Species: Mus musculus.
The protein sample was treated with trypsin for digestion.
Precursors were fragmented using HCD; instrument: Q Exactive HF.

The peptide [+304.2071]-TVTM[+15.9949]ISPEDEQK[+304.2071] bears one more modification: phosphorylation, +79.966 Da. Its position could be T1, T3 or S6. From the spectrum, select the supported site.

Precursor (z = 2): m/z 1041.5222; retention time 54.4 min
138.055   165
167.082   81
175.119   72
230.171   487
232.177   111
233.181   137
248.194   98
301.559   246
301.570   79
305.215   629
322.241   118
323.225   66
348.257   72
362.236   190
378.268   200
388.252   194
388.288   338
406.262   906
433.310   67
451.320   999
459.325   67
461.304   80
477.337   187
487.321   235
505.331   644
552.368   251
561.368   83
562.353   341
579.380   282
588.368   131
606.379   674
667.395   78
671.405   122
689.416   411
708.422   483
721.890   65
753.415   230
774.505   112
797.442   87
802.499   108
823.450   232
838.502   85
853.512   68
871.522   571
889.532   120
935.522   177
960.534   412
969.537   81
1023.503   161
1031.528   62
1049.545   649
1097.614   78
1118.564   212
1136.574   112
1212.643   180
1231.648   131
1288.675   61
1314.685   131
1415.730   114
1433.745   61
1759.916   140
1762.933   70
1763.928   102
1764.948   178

The modification is on S6: [+304.2071]-TVTM[+15.9949]IS[+79.9663]PEDEQK[+304.2071]. The site that agrees with b3 at 606.379 and b4 at 753.415 is S6 and not T3. A fit to b1 at 406.262, b2 at 505.331 and b3 at 606.379 is obtained with S6 and not with T1.

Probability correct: 99%
Fragment matches: cleaved tag 305.215; a1 378.268; b1 406.262; y1-H2O 433.310; y1 451.320; a2 477.337; b2-H2O 487.321; b2 505.331; y2-H2O 561.368; y2-NH3 562.353; y2 579.380; b3-H2O 588.368; b3 606.379; b4-CH4SO 689.416; y3 708.422; b4 753.415; b5-CH4SO 802.499; y4 823.450; b6-H3PO4 935.522; y6-H2O 1031.528; y6 1049.545; y7-H3PO4 1118.564; y8-H3PO4 1231.648